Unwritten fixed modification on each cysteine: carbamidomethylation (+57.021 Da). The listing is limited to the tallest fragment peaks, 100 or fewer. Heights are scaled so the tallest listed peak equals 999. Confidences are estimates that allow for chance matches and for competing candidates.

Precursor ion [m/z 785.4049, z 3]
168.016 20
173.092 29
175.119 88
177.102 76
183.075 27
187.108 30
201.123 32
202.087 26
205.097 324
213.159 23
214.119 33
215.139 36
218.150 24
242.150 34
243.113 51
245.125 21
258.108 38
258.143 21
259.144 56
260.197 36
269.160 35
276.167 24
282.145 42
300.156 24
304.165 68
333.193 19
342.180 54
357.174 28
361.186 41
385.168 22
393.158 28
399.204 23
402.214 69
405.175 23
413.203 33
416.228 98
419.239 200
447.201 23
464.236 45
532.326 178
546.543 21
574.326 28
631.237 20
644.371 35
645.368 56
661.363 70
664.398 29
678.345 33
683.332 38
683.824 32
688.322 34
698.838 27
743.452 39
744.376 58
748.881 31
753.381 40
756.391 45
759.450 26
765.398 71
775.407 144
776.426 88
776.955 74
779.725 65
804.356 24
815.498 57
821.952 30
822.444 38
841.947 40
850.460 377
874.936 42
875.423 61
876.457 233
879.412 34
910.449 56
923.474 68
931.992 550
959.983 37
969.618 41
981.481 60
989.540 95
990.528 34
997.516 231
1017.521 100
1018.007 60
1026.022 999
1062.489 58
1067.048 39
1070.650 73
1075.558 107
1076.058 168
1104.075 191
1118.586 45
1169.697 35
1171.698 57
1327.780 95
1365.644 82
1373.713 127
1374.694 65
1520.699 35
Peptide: FGVGMYGLRPSAEITNEIPFR, 99%
Calculated mass: 2353.1889 Da
Error: +1.7 ppm
Cleavages seen: 17 of 20
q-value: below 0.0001
Organism: Bacillus atrophaeus
Precursor neutral mass: 2353.193 Da
Residues the ladder does not order: P10-A12, P19-F20
Assigned peaks: y1 = 175.119, y3 = 419.239, y4 = 532.326, y5 = 661.363, y6 = 775.407, y7 = 876.457, y8 = 989.540, y9 = 1118.586, y12 = 1373.713, y13(2+) = 765.398, y14(2+) = 821.952, y15(2+) = 850.460, y16(2+) = 931.992, y17(2+) = 997.516, y18(2+) = 1026.022, y19(2+) = 1075.558, y20(2+) = 1104.075, b2 = 205.097, b3 = 304.165, b4 = 361.186, b13 = 1365.644, b13(2+) = 683.332, y3-17 = 402.214, y12-18(2+) = 678.345, y13-18(2+) = 756.391, y15-17(2+) = 841.947, y16-17(2+) = 923.474, y18-17(2+) = 1017.521, y19-17(2+) = 1067.048, b18-17(2+) = 959.983, a2 = 177.102, a3 = 276.167, a4 = 333.193, precursor-17(3+) = 779.725, int. GVG = 214.119, int. IT = 215.139, int. NEI = 357.174, y19(2+) M+1 = 1076.058

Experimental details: Derived from Bacillus atrophaeus ATCC 9372. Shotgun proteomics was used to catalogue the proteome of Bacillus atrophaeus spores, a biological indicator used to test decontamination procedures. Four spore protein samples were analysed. Sample details: strain: ATCC 9372; material: spores; extract: SDS-PAGE single band, trypsin digest. Proteins were subjected to digestion with trypsin. Which instrument? Q Exactive HF.